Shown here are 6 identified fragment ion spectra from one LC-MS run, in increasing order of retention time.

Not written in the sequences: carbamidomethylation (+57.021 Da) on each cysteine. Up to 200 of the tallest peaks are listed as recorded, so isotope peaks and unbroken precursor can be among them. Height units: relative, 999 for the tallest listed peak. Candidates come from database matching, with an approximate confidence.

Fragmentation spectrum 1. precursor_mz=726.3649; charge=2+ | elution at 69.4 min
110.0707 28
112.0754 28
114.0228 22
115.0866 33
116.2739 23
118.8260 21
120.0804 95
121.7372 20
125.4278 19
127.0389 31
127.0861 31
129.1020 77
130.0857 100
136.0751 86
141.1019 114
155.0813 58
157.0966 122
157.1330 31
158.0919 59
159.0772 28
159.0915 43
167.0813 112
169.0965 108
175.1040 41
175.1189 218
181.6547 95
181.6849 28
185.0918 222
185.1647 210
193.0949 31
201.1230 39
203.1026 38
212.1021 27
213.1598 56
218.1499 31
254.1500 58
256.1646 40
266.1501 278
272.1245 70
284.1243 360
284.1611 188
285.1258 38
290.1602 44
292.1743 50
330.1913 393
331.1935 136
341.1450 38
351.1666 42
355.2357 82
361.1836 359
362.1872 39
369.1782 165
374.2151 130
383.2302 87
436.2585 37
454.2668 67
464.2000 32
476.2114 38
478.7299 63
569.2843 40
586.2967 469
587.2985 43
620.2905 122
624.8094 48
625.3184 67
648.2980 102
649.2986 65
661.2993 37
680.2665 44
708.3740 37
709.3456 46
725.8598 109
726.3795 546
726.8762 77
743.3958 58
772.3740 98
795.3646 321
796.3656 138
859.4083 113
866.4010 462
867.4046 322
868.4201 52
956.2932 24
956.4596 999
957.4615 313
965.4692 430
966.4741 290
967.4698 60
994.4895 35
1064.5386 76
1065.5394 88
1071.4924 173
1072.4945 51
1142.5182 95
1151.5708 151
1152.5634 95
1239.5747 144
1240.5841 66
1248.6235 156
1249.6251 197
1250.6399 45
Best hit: LVPADPSWPDQAR
Confidence in the match: secure
Formula: C65H98N18O20
Assignments: y(8) = 956.4596 | y(5) = 586.2967 | internal-PAD = 284.1243 | y(8) isotope = 957.4615 | y(1) = 175.1189 | a(2) = 185.1647 | y(9) = 1071.4924 | y(11) = 1239.5747 | y(3) = 374.2151 | y(11) 2+ = 620.2905 | y(7) = 859.4083 | y(6) = 772.3740 | y(10) = 1142.5182 | y(11) isotope = 1240.5841 | y(8) 2+ = 478.7299 | y(1)-NH3 = 158.0919 | b(2) = 213.1598 | y(9) isotope = 1072.4945 | Imm-W = 159.0915 | y(5) isotope = 587.2985 | internal-PAD isotope = 285.1258 | internal-PDQ = 341.1450

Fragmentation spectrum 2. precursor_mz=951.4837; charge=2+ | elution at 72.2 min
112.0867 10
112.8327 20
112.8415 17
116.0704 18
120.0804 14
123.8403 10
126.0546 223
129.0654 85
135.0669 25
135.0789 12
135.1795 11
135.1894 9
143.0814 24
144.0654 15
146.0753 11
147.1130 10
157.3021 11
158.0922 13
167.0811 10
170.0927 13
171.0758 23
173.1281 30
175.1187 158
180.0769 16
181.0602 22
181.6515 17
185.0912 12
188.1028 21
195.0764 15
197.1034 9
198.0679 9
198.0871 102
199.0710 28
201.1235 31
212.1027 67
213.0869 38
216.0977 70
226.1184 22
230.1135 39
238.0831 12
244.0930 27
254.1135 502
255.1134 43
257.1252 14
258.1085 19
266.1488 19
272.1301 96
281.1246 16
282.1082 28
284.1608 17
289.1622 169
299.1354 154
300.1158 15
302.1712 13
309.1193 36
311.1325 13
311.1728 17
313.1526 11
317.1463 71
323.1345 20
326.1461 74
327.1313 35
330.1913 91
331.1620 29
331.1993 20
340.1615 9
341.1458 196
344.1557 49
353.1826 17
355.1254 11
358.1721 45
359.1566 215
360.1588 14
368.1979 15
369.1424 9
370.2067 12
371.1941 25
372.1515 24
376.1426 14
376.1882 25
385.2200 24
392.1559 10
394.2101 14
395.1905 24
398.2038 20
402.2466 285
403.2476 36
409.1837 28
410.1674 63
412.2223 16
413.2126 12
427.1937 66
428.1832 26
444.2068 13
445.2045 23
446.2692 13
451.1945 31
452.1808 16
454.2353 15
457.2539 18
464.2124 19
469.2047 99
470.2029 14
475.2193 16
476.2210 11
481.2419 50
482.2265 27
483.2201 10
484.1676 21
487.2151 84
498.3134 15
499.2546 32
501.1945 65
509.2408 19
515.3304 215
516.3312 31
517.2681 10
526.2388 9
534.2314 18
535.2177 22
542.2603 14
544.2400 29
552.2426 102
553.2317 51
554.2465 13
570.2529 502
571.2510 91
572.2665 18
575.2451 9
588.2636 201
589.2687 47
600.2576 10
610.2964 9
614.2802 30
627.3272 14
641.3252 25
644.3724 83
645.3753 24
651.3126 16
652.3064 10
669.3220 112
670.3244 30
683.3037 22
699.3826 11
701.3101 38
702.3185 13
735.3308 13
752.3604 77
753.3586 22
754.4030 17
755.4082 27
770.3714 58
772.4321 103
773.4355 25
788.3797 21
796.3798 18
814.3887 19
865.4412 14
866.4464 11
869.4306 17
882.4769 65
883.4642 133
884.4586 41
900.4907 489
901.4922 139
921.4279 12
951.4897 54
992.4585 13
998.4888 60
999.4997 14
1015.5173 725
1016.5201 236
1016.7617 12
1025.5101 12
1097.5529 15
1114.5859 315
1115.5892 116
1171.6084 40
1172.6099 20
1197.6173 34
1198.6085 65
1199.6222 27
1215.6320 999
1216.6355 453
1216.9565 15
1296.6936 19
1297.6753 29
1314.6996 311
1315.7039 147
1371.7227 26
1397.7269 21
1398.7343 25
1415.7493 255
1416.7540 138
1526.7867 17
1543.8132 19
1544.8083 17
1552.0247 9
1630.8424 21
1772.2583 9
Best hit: [+42.0106]-TQSQTVTVDQQEILNR
Confidence in the match: secure
Formula: C78H132N24O31
Assignments: y(10) = 1215.6320 | y(8) = 1015.5173 | b(2)-H2O = 254.1135 | b(5)-H2O = 570.2529 | y(7) = 900.4907 | y(10) isotope = 1216.6355 | y(9) = 1114.5859 | y(11) = 1314.6996 | y(3) = 402.2466 | y(12) = 1415.7493 | y(8) isotope = 1016.5201 | b(3) = 359.1566 | y(4) = 515.3304 | b(5) = 588.2636 | b(3)-H2O = 341.1458 | y(2) = 289.1622 | y(1) = 175.1187 | internal-SQT-H2O = 299.1354 | y(11) isotope = 1315.7039 | y(7) isotope = 901.4922 | y(12) isotope = 1416.7540 | y(7)-NH3 = 883.4642 | y(9) isotope = 1115.5892 | b(6)-H2O = 669.3220 | y(6) = 772.4321 | internal-QS-H2O = 198.0871 | b(4)-H2O = 469.2047 | b(5)-H2O isotope = 571.2510 | b(4) = 487.2151 | y(5) = 644.3724 | internal-QSQ-H2O = 326.1461 | internal-SQT = 317.1463 | internal-QS = 216.0977 | internal-QT-H2O = 212.1027 | y(7)-H2O = 882.4769 | y(10)-NH3 = 1198.6085 | internal-DQQE = 501.1945 | y(8)-NH3 = 998.4888 | b(7)-H2O = 770.3714 | internal-QSQ = 344.1557 | b(5) isotope = 589.2687 | internal-QT = 230.1135 | y(3) isotope = 403.2476 | y(10)-H2O = 1197.6173 | y(8)-H2O 2+ = 499.2546 | y(4) isotope = 516.3312 | internal-TV = 201.1235 | b(6)-H2O isotope = 670.3244 | internal-TV-CO = 173.1281 | a(3) = 331.1620 | y(11)-NH3 = 1297.6753 | y(6)-NH3 = 755.4082 | y(10)-NH3 isotope = 1199.6222 | internal-DQ = 244.0930 | y(6) isotope = 773.4355 | y(12)-NH3 = 1398.7343 | internal-QEI = 371.1941 | y(5) isotope = 645.3753 | internal-DQQ = 372.1515 | y(3)-NH3 = 385.2200 | internal-QSQT = 445.2045 | b(7) = 788.3797 | y(14) = 1630.8424 | internal-QS-CO = 188.1028 | internal-QE = 258.1085 | y(11)-H2O = 1296.6936 | y(13) = 1543.8132 | a(1) = 116.0704 | internal-QEI-H2O = 353.1826 | b(8)-H2O = 869.4306 | y(13)-NH3 = 1526.7867 | internal-TVT-H2O = 284.1608 | y(13) isotope = 1544.8083 | y(9)-NH3 = 1097.5529 | b(1) = 144.0654 | b(3) isotope = 360.1588 | y(8)-NH3 isotope = 999.4997 | internal-QQ = 257.1252 | internal-TVDQ = 444.2068 | y(1)-NH3 = 158.0922 | internal-TVT = 302.1712 | Imm-R-NH3 = 112.0867

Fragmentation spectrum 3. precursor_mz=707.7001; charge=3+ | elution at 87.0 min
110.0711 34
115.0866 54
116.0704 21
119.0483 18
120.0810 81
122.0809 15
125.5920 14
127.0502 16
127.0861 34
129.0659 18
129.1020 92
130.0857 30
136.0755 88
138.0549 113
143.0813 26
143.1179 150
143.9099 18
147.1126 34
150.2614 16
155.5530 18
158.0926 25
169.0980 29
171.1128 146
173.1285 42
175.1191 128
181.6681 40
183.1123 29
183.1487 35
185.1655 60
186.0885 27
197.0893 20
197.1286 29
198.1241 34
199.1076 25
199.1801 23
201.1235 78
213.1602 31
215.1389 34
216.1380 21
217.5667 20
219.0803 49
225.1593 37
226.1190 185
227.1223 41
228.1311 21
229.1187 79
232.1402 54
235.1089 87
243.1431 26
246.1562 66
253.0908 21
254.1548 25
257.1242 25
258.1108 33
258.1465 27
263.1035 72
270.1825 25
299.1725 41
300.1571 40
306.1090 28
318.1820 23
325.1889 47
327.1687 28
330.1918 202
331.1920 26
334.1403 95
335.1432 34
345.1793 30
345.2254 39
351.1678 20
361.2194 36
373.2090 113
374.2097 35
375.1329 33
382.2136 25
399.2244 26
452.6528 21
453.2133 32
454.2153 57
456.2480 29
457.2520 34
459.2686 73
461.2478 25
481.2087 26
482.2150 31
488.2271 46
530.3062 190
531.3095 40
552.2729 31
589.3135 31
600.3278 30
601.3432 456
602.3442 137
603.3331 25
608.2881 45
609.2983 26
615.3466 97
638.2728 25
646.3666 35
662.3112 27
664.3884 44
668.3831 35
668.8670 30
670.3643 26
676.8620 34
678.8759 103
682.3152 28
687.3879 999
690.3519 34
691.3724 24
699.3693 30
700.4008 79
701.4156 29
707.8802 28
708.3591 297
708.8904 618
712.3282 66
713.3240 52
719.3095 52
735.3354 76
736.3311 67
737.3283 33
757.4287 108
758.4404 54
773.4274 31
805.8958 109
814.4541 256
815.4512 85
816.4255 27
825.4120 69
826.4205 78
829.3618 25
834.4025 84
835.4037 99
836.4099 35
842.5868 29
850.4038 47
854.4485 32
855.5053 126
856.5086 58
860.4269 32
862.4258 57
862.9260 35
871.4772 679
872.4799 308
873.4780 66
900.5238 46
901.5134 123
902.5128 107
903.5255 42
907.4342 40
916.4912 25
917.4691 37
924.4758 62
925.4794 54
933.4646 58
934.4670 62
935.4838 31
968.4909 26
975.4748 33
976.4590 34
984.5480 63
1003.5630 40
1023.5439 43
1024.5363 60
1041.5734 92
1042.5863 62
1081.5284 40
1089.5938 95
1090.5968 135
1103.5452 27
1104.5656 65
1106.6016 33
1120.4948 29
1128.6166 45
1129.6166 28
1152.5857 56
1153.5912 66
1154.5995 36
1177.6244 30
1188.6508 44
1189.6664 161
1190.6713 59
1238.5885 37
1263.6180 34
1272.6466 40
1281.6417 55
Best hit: VAVELGNSAQEVVLSHDPEK
Confidence in the match: probable
Formula: C91H149N25O33
Assignments: a(2) = 143.1179 | b(2) = 171.1128 | y(3) = 373.2090 | y(1)-H2O = 129.1020 | y(7) = 825.4120 | y(10) isotope = 1153.5912 | y(6) = 712.3282 | y(8) = 924.4758 | y(10) = 1152.5857 | y(8) isotope = 925.4794 | y(4) = 488.2271 | y(9) = 1023.5439 | b(11)-NH3 = 1081.5284 | y(10) 2nd isotope = 1154.5995 | y(3) isotope = 374.2097 | Imm-H = 110.0711 | y(1) = 147.1126 | y(11)-NH3 = 1263.6180 | y(1)-NH3 = 130.0857 | y(2)-H2O = 258.1465 | b(4) = 399.2244 | b(3) = 270.1825
Probably co-isolated: AM[+15.9949]SSLGSSLGSSGLGGGVAANLGR, charge 3, m/z 708.02; its peaks: y(1) = 175.1191 | b(2) = 219.0803 | y(2) = 232.1402 | b(3) = 306.1090 | y(3) = 345.2254 | y(4) = 459.2686 | y(5) = 530.3062 | y(6) = 601.3432 | y(8) = 757.4287 | y(9) = 814.4541 | y(10) = 871.4772 | y(12) = 1041.5734 | y(13) = 1128.6166

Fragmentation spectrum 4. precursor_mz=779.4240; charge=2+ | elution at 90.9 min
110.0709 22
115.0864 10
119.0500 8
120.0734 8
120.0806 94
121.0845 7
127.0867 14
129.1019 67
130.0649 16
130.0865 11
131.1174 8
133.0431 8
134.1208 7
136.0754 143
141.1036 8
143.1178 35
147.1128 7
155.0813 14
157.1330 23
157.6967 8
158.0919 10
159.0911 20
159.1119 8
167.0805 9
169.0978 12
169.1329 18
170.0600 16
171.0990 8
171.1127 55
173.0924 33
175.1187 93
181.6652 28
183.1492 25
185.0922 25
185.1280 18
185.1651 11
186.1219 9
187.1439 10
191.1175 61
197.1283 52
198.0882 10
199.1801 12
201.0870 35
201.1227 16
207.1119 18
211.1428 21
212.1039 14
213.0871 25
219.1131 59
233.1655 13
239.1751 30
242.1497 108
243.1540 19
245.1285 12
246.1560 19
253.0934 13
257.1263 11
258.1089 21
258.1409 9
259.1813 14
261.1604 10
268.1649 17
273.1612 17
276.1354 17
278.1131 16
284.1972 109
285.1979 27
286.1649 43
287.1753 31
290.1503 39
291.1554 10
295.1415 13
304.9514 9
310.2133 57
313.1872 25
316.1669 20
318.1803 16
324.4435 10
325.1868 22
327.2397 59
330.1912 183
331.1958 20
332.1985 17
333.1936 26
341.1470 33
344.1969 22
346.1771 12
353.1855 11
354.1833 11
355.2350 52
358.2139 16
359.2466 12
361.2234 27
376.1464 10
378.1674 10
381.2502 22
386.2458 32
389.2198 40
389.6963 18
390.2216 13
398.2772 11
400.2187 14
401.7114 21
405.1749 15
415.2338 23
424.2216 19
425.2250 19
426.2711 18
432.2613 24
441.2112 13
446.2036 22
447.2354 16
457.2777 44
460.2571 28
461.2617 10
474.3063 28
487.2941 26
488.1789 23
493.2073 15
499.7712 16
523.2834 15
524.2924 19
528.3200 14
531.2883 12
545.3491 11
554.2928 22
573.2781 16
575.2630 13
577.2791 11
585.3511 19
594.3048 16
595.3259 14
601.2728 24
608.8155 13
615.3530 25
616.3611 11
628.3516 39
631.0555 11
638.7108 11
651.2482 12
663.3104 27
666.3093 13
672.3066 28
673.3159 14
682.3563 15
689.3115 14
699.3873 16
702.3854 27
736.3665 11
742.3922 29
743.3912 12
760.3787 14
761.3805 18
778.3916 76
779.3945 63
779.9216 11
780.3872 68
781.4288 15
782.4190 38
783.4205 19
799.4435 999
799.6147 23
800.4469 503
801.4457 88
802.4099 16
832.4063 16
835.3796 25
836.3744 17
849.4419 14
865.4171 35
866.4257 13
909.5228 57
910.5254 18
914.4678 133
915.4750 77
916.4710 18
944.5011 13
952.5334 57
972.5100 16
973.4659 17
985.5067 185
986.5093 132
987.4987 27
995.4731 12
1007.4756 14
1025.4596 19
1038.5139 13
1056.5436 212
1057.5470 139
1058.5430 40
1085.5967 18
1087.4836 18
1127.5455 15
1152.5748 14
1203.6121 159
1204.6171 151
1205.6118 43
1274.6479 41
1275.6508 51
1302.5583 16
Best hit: LGLAFAADPSQQLAR
Confidence in the match: secure
Formula: C69H112N20O21
Assignments: y(7) = 799.4435 | y(7) isotope = 800.4469 | y(10) = 1056.5436 | y(9) = 985.5067 | y(11) = 1203.6121 | y(11) isotope = 1204.6171 | y(10) isotope = 1057.5470 | y(8) = 914.4678 | y(9) isotope = 986.5093 | b(3) = 284.1972 | internal-QL = 242.1497 | Imm-F = 120.0806 | y(1) = 175.1187 | y(7) 2nd isotope = 801.4457 | y(8) isotope = 915.4750 | internal-AF-CO = 191.1175 | internal-AF = 219.1131 | a(4) = 327.2397 | b(2) = 171.1127 | b(4) = 355.2350 | y(12) isotope = 1275.6508 | y(11) 2nd isotope = 1205.6118 | y(12) = 1274.6479 | internal-GLAF = 389.2198 | y(10) 2nd isotope = 1058.5430 | internal-AFA = 290.1503 | y(7)-NH3 = 782.4190 | a(2) = 143.1178 | b(3) isotope = 285.1979 | y(6) = 702.3854 | y(4) = 487.2941 | internal-QLA = 313.1872 | y(5) = 615.3530 | internal-DP = 213.0871 | internal-PS = 185.0922 | internal-LA-CO = 157.1330 | internal-PSQQL = 554.2928 | internal-AAD = 258.1089 | y(7)-NH3 isotope = 783.4205 | internal-QL isotope = 243.1540 | y(2) = 246.1560 | y(8) 2nd isotope = 916.4710 | internal-LA = 185.1280 | internal-LAF = 332.1985 | internal-FAAD = 405.1749 | y(7)-H2O = 781.4288 | internal-GLAF isotope = 390.2216 | internal-PSQQ = 441.2112 | y(5) isotope = 616.3611 | internal-QQ = 257.1263 | y(1)-NH3 = 158.0919 | internal-AFA isotope = 291.1554 | internal-PS-H2O = 167.0805 | Imm-F isotope = 121.0845
Probably co-isolated: AEYPDQM[+15.9949]LAYNCSPSFNWK, charge 3, m/z 779.67; its peaks: y(1) = 147.1128 | b(2) = 201.0870 | y(2) = 333.1936 | y(3) = 447.2354 | y(4) = 594.3048 | y(6) = 778.3916 | y(7) = 865.4171 | y(10) = 1302.5583

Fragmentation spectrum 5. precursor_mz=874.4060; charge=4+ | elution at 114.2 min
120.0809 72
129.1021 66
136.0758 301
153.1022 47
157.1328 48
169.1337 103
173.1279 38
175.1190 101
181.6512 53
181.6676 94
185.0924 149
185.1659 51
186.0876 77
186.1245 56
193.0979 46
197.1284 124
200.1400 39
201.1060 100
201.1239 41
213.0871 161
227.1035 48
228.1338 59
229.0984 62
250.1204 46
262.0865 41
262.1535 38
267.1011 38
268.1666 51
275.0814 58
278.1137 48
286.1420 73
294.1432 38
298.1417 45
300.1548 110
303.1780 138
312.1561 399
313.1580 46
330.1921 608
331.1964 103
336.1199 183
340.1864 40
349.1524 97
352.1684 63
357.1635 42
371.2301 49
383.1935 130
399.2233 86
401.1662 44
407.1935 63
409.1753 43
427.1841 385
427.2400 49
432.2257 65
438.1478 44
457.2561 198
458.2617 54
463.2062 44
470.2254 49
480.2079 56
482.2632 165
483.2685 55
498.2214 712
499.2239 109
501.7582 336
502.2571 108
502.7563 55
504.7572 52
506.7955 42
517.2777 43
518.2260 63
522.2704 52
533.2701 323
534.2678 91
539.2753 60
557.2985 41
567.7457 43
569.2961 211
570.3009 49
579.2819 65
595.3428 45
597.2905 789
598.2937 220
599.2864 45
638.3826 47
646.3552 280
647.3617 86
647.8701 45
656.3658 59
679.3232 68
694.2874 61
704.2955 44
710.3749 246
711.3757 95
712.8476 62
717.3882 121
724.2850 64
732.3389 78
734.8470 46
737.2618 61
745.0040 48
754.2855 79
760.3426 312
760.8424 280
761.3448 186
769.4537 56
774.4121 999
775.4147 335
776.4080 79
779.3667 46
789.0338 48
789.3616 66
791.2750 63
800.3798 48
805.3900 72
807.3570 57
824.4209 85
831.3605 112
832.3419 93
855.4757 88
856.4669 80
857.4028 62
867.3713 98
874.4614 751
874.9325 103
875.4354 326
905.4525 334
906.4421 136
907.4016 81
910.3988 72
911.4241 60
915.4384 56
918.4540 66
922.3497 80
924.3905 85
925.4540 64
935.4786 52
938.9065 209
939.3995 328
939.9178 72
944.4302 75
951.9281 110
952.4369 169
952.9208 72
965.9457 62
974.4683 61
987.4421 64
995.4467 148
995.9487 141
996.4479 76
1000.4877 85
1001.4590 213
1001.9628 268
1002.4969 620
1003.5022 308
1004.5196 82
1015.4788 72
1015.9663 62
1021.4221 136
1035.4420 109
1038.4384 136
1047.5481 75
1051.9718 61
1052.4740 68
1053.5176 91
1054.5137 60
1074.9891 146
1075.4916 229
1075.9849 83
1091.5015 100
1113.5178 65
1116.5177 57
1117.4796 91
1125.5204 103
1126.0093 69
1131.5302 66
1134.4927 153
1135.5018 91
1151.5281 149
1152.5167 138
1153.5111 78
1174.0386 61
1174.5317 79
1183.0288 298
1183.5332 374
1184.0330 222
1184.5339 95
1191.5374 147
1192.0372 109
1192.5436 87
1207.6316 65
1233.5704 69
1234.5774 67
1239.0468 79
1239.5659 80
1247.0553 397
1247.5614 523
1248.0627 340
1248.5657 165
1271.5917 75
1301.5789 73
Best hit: YGDVTVLDHMAYDGLHDVFTDQPMGALTEQR
Confidence in the match: secure
Formula: C152H228N40O51S2
Assignments: y(7) = 774.4121 | y(9) = 1002.4969 | b(22) 2+ isotope = 1247.5614 | b(22) 2+ = 1247.0553 | b(21) 2+ isotope = 1183.5332 | b(22) 2+ 2nd isotope = 1248.0627 | y(9) 2+ = 501.7582 | y(7) isotope = 775.4147 | y(8) = 905.4525 | y(4) = 533.2701 | b(14)-H2O 2+ = 760.3426 | y(9) isotope = 1003.5022 | Imm-Y = 136.0758 | b(21) 2+ = 1183.0288 | y(5) = 646.3552 | b(14)-H2O 2+ isotope = 760.8424 | b(18) 2+ isotope = 1001.9628 | b(19) 2+ isotope = 1075.4916 | b(21) 2+ 2nd isotope = 1184.0330 | b(18) 2+ = 1001.4590 | b(14)-H2O 2+ 2nd isotope = 761.3448 | b(3) = 336.1199 | b(17) 2+ isotope = 952.4369 | b(22) 2+ 3rd isotope = 1248.5657 | b(19) 2+ = 1074.9891 | y(2) = 303.1780 | y(6) = 717.3882 | b(17) 2+ = 951.9281 | y(9) 2+ isotope = 502.2571 | b(20) 2+ = 1125.5204 | y(1) = 175.1190 | b(21) 2+ 3rd isotope = 1184.5339 | y(5) isotope = 647.3617 | b(9) = 1000.4877 | b(19) 2+ 2nd isotope = 1075.9849 | y(22)-NH3 2+ = 1239.5659 | b(21)-H2O 2+ isotope = 1174.5317 | internal-DGL = 286.1420 | Imm-F = 120.0809 | b(21) 3+ isotope = 789.3616 | b(10) = 1131.5302 | y(3) = 432.2257 | b(10)-H2O = 1113.5178 | b(5)-H2O = 518.2260 | b(21)-H2O 2+ = 1174.0386 | b(20)-H2O 2+ = 1116.5177 | y(9) 2+ 2nd isotope = 502.7563 | b(21) 3+ = 789.0338 | a(2) = 193.0979

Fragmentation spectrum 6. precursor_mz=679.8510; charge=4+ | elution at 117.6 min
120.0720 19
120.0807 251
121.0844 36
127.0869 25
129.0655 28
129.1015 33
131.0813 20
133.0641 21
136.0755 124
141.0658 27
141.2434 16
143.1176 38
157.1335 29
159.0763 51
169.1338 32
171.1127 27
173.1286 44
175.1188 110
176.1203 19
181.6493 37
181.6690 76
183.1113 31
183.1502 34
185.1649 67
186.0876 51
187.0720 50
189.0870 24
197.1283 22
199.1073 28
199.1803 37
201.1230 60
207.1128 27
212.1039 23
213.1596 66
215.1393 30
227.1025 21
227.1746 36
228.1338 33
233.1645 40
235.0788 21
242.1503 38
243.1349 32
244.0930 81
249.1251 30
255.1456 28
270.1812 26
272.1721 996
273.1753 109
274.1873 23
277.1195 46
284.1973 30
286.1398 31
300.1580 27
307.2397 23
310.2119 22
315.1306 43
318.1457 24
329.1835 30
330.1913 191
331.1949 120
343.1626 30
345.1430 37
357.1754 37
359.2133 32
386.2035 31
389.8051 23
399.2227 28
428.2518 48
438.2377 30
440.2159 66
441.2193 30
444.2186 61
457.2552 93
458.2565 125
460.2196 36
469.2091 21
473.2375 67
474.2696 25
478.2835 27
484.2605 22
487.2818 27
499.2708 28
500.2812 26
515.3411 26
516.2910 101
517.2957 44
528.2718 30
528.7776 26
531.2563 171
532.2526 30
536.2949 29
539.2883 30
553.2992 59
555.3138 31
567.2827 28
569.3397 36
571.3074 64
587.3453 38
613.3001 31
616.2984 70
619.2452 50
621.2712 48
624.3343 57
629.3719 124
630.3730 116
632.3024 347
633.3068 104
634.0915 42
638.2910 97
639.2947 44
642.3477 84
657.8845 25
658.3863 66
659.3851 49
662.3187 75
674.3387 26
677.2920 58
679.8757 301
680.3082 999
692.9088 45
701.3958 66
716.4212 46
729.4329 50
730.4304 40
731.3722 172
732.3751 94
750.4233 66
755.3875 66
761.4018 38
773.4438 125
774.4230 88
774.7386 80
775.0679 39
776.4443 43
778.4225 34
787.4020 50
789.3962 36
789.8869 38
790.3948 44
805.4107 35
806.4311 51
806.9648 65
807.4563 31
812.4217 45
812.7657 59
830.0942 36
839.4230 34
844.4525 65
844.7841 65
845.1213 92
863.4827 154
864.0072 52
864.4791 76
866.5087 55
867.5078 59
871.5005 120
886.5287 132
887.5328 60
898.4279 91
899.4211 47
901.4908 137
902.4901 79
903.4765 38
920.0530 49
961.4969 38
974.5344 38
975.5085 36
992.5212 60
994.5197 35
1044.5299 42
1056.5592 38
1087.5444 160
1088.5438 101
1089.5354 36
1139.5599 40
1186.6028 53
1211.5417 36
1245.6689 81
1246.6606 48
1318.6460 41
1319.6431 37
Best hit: GTADLLAYAGAGADAVLVGEGLVTSGDPR
Confidence in the match: secure
Formula: C117H190N32O42
Assignments: y(2) = 272.1721 | y(6) = 632.3024 | y(7) = 731.3722 | y(5) = 531.2563 | y(11) = 1087.5444 | y(9) = 901.4908 | Imm-Y = 136.0755 | y(1) = 175.1188 | y(2) isotope = 273.1753 | y(6) isotope = 633.3068 | y(11) isotope = 1088.5438 | y(7) isotope = 732.3751 | b(7) = 642.3477 | internal-GAD = 244.0930 | y(9) isotope = 902.4901 | b(5)-H2O = 440.2159 | y(8) = 844.4525 | b(6) = 571.3074 | y(4) = 444.2186 | b(6)-H2O = 553.2992 | b(7)-H2O = 624.3343 | y(12) = 1186.6028 | internal-GAG = 186.0876 | b(2) = 159.0763 | b(8)-H2O = 787.4020 | internal-AGAD = 315.1306 | b(15) = 1318.6460 | b(15) isotope = 1319.6431 | b(4) = 345.1430 | y(7)-H2O 2+ = 357.1754 | b(8) = 805.4107 | internal-DAV = 286.1398 | b(5)-H2O isotope = 441.2193 | internal-AVL = 284.1973 | internal-VGEG = 343.1626 | internal-DAVL = 399.2227 | y(2)-NH3 = 255.1456 | internal-ADL = 300.1580 | b(2)-H2O = 141.0658 | internal-LVG = 270.1812 | b(3)-H2O = 212.1039 | a(2) = 131.0813 | y(1) isotope = 176.1203

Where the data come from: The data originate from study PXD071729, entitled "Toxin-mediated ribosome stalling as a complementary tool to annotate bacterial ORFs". Sampled organism(s): Mycobacterium tuberculosis H37Rv. The study uses induction of the ribosome-stalling toxin VapC4 in Mycobacterium tuberculosis to find newly synthesized proteins and help annotate open reading frames. A vapC4 expression plasmid was induced (or not) with anhydrotetracycline in a parental strain and a vapBC4 deletion strain, and nascent proteins were labelled and enriched. The proteins had been digested by trypsin. Analysis was carried out on Orbitrap Eclipse.